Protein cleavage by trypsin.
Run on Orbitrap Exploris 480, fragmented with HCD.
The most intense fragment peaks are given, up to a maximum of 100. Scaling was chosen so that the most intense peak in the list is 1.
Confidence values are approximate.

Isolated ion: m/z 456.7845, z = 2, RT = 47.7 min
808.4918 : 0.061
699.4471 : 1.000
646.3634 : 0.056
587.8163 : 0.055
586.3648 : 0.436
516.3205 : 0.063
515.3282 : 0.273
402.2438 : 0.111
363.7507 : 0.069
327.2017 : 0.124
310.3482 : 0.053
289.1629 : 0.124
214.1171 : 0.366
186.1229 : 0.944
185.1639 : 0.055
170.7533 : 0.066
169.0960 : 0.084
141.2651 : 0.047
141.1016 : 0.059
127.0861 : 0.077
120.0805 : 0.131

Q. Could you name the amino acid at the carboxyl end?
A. Arginine, R.

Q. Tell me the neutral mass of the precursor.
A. Mass (neutral) 911.554 Da, computed as (m/z − 1.00728) × 2.

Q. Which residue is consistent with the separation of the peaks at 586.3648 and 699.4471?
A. For a gap of 113.0823, the match is leucine or isoleucine (L/I), with residue mass 113.0841.

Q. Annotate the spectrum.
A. 289.1629 (y3+ +GGR), 402.2438 (y4+ +L), 515.3282 (y5+ +L), 586.3648 (y6+ +A), 699.4471 (y7+ +L), 214.1171 (b2+ +NV), 327.2017 (b3+ +L), 186.1229 (a2+)

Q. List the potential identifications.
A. NVLALLGGR - almost certain

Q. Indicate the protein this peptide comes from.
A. Cullin-4 (cul-4, Q17392), residues 698 to 706.

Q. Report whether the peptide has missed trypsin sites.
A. No missed sites.